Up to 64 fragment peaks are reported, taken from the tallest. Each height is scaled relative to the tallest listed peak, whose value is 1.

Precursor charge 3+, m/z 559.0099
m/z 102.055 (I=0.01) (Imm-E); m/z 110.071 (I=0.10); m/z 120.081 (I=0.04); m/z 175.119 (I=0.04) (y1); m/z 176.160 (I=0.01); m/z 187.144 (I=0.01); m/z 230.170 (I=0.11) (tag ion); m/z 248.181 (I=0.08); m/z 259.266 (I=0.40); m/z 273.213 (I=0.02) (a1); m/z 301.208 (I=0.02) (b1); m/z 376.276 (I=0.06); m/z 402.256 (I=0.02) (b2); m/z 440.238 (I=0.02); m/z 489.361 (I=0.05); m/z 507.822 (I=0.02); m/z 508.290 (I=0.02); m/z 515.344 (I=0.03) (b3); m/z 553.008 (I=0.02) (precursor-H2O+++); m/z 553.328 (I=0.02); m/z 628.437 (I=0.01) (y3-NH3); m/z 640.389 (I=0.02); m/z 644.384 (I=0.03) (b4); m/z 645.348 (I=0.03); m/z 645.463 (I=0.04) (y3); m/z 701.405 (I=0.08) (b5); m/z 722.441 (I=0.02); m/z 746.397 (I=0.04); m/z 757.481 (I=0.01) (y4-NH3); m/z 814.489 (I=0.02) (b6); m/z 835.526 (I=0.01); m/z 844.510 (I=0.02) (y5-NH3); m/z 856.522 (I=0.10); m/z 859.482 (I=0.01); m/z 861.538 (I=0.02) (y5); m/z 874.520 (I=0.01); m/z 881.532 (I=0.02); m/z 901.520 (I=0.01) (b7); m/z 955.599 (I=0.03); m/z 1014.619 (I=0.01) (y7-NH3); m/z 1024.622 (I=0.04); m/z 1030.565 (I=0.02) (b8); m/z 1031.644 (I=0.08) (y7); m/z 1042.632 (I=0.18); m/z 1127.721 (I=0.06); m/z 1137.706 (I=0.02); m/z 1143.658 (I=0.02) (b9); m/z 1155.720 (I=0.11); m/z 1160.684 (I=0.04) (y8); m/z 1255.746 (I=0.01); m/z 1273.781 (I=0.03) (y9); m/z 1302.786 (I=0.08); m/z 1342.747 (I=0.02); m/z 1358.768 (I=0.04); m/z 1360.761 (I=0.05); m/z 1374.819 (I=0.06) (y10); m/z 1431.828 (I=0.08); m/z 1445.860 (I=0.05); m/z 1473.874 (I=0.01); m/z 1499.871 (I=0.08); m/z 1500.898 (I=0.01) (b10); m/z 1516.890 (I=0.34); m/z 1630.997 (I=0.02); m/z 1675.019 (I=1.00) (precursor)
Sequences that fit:
- [+229.1629]-ATLQ[+0.9840]GLSELK[+229.1629]R [confident]
PTMs: a TMT 6/10/11-plex tag on the N-terminus, deamidation on Q4 and a TMT 6/10/11-plex tag on K10
Chemical formula: C68[13C]8H133N17[15N]2O22
Precursor mass error: -0.2 ppm
Taxon: Bacillus subtilis
Neutral mass: 1674.008 Da

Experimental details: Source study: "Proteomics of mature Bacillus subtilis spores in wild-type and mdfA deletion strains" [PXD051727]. Organism(s): Bacillus subtilis PY79. The sample: strain: PY79; material: mature spores; extract: high pH reversed-phase peptide fraction; fraction: 6. The digest was prepared with trypsin. Instrument | Orbitrap Fusion.